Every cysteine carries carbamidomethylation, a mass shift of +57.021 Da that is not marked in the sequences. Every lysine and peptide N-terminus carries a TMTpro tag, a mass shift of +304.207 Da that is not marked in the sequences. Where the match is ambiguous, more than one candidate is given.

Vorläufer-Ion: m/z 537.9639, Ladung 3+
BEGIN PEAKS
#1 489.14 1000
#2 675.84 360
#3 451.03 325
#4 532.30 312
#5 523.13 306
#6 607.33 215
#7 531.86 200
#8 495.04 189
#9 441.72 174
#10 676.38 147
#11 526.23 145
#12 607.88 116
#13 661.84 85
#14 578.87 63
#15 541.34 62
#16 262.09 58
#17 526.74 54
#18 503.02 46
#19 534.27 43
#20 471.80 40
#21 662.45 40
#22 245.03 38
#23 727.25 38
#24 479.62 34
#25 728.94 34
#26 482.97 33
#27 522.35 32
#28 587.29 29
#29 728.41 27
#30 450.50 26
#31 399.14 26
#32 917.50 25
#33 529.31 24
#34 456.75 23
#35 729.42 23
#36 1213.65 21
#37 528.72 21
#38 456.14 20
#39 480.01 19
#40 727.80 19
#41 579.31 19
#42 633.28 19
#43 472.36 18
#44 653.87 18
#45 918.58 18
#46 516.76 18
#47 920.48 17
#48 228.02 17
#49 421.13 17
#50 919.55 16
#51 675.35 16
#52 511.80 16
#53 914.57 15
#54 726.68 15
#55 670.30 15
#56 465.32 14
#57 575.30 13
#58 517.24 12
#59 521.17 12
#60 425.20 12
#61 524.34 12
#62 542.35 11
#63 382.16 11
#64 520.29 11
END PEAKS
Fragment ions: 262.09 y(2)+ | 399.14 y(3)+ | 456.75 y(8)++ | 471.80 b(6)++ | 522.35 b(7)++ | 578.87 b(8)++ | 1213.65 b(9)+ | 607.33 b(9)++ | 675.84 b(10)++ | 451.03 b(10)+++ | 489.14 b(11)+++ | 245.03 y(2)-NH3+
Assignment: RAPAIETLGHNE (confident)
Modified residues: only the fixed ones
Error: -0.1 ppm
Matched intensity: 45%
Bonds covered: 7 of 11
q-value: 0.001
Organism: Streptomyces formicae
Measured neutral mass: 1610.870 Da
Order taken from the database: R1-A4, I5-E6

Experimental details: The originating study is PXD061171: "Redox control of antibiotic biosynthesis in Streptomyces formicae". The origin of the sample is Streptomyces formicae. Sample conditions: material: whole-cell biomass; medium: SFM agar; time: 5 days growth. Enzyme: trypsin. Acquisition: CID on Orbitrap Eclipse. Fragment m/z values are accurate only to about 0.5.